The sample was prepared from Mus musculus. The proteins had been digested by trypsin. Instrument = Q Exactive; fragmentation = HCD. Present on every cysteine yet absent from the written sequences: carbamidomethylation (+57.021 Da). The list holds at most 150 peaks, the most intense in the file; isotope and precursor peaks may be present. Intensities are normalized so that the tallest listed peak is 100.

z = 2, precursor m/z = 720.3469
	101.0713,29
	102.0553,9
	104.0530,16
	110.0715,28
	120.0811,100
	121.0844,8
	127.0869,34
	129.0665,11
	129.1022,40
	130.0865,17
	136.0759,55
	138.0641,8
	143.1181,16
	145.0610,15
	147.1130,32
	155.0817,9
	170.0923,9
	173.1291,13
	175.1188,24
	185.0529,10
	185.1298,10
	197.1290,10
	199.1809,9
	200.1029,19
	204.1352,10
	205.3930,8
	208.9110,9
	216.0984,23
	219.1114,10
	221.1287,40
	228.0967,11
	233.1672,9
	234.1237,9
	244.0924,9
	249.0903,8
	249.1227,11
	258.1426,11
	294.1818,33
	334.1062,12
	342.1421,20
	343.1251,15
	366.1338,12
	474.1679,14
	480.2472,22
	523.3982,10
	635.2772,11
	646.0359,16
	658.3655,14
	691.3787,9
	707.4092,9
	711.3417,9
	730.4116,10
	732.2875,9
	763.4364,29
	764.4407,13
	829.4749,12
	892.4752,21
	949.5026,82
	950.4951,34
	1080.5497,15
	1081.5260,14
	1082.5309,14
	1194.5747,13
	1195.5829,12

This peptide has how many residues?
14 residues in total.

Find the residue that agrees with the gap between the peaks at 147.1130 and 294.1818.
gap=147.0688; residue=phenylalanine (F); residue mass=147.0684

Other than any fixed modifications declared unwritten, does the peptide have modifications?
None.

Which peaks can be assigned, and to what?
imm(E) (102.0553); imm(M) (104.0530); imm(F) (120.0811); imm(F) 13C (121.0844); y(1)-H2O (129.1022); y(1)-NH3 (130.0865); b(2) (145.0610); y(1) (147.1130); internal TN (216.0984); b(3)-H2O (228.0967); internal GEG (244.0924); y(2) (294.1818); b(4)-H2O (342.1421); b(4)-NH3 (343.1251); b(5)-NH3 (474.1679); y(4) (480.2472); precursor-H2O²⁺ (711.3417); y(7) (763.4364); y(7) 13C (764.4407); y(8) (892.4752); y(9) (949.5026); y(10) (1080.5497); y(11) (1194.5747); y(11) 13C (1195.5829)

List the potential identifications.
- SGTNMGEGLLGEFK	high

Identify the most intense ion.
That's imm(F) at m/z 120.0811, in other words the immonium ion of phenylalanine.